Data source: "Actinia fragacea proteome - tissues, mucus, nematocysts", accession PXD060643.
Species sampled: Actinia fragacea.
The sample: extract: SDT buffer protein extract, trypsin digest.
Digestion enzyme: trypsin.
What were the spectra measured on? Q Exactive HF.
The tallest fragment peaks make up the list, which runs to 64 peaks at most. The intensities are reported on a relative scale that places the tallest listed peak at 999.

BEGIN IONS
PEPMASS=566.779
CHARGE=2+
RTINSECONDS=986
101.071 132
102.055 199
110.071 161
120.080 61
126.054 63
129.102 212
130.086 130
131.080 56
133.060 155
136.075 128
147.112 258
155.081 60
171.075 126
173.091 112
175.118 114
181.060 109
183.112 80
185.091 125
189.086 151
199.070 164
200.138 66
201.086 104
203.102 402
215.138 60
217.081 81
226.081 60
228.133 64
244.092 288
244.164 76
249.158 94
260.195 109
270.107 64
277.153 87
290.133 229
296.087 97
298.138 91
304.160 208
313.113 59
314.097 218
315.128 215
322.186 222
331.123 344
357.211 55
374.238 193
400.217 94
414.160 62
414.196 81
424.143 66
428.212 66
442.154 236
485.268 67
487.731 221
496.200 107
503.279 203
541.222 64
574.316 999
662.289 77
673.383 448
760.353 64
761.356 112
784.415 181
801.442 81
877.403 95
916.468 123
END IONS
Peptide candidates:
  ESDQVAENIK, probability 0.99
Elemental formula: C46H77N13O20
Calculated mass: 1131.5408 Da
Cleavages seen: 8 of 9
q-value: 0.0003
Protein: Band 4.1-like protein 1 (LOC116288924, A0A6P8HGD4)
Precursor neutral mass: 1131.543 Da
Residues whose order the peaks leave open: E1-S2
Peak annotations:
| m/z | ion |
|---|---|
| 147.112 | y1 |
| 260.195 | y2 |
| 374.238 | y3 |
| 503.279 | y4 |
| 574.316 | y5 |
| 673.383 | y6 |
| 801.442 | y7 |
| 916.468 | y8 |
| 217.081 | b2 |
| 129.102 | y1-18 |
| 130.086 | y1-17 |
| 357.211 | y3-17 |
| 485.268 | y4-18 |
| 784.415 | y7-17 |
| 199.070 | b2-18 |
| 314.097 | b3-18 |
| 442.154 | b4-18 |
| 541.222 | b5-18 |
| 102.055 | a1 |
| 189.086 | a2 |
| 173.091 | internal AE-28 |
| 200.138 | internal QV-28 |
| 201.086 | internal AE |
| 228.133 | internal QV |
| 244.092 | internal DQ |
| 313.113 | internal SDQ-18 |
| 315.128 | internal AEN |
| 331.123 | internal SDQ |
| 414.196 | internal DQVA |
| 428.212 | internal QVAE |
| 101.071 | imm Q |